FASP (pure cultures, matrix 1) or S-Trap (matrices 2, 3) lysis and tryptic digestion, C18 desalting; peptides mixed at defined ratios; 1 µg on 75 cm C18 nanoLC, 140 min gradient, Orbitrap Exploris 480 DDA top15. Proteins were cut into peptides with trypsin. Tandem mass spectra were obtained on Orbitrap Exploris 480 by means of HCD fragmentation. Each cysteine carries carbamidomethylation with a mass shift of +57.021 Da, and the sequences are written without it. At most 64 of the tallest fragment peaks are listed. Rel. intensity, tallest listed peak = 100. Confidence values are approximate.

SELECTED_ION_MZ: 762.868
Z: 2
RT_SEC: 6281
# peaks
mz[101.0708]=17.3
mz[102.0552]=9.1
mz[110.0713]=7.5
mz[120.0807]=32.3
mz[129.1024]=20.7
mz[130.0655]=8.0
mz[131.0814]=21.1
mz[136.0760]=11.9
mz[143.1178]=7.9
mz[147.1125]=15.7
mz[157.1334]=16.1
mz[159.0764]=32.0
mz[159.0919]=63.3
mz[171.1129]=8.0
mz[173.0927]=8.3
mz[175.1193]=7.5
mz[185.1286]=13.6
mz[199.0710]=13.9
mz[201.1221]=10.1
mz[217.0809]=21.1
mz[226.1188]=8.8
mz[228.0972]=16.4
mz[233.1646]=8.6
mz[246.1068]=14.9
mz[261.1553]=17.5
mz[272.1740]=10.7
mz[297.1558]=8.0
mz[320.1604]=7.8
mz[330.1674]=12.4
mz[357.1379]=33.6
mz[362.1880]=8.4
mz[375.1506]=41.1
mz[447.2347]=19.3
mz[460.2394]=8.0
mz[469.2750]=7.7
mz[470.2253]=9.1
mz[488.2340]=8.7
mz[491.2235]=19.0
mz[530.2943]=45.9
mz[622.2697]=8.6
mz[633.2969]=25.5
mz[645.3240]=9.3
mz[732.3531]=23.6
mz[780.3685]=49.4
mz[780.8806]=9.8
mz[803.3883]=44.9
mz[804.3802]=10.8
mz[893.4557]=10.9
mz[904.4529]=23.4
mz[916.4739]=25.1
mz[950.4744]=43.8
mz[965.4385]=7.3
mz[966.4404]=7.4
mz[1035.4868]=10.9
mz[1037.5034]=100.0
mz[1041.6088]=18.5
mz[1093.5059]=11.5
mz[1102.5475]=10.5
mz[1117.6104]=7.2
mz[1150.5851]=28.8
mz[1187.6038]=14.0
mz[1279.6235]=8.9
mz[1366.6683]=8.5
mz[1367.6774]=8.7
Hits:
1. SASEISGIFGEWNK 99%
Mods: none; Elemental formula: C68H101N17O23; Calculated monoisotopic mass: 1523.7256 Da; Backbone bonds with an ion: 11 of 13; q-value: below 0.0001; Measured neutral mass: 1523.721 Da
Labelled peaks: Imm-E = 102.0552, Imm-F = 120.0807, y(1)-H2O = 129.1024, a(2) = 131.0814, y(1) = 147.1125, b(2) = 159.0764, Imm-W = 159.0919, SE-H2O internal = 199.0710, IS internal = 201.1221, SE internal = 217.0809, b(3)-H2O = 228.0972, b(3) = 246.1068, y(2) = 261.1553, SEI internal = 330.1674, b(4)-H2O = 357.1379, b(4) = 375.1506, y(3) = 447.2347, a(5) = 460.2394, b(5)-H2O = 470.2253, b(5) = 488.2340, y(5) = 633.2969, y(6) = 780.3685, y(7) = 893.4557, y(8) = 950.4744, y(9) = 1037.5034, y(10) = 1150.5851, y(11) = 1279.6235, y(12) = 1366.6683, y(12) iso1 = 1367.6774
Probably co-isolated: VAQGLIYGENAAWIASDPAQSK/3 at m/z 763.72, with b(2) = 171.1129, b(5) = 469.2750, y(5) = 530.2943, y(6) = 645.3240, y(7) = 732.3531, y(8) = 803.3883, y(9) = 916.4739, y(10) = 1102.5475, b(12) = 1187.6038